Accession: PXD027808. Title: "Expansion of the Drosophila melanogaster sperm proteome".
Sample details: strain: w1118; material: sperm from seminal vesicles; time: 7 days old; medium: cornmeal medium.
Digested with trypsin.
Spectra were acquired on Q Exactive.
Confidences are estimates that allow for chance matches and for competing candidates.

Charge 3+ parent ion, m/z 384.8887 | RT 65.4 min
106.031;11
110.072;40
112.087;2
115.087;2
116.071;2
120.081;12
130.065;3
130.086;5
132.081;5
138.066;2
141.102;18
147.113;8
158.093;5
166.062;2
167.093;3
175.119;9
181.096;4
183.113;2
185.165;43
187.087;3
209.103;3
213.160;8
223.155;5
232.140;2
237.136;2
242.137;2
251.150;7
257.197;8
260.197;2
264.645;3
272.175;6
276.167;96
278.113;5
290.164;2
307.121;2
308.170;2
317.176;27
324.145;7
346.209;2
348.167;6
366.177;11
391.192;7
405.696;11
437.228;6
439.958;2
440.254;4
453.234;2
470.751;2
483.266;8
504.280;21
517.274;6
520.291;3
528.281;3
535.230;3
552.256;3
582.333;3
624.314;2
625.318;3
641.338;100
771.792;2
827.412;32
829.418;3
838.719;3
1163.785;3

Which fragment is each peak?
{"175.12": "y1", "276.17": "y2", "391.19": "y3", "504.28": "y4", "641.34": "y5", "827.41": "y6", "470.75": "y7^2", "520.29": "y8^2", "213.16": "b2", "158.09": "y1-17", "624.31": "y5-17", "405.70": "y6-17^2", "185.17": "a2", "223.16": "HL-28 internal", "251.15": "HL internal", "324.15": "WH internal", "366.18": "HLD internal", "437.23": "LWH internal", "552.26": "WHLD internal", "110.07": "H immonium", "112.09": "R-17 immonium"}

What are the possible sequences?
IVLWHLDTR - secure

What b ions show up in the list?
b2.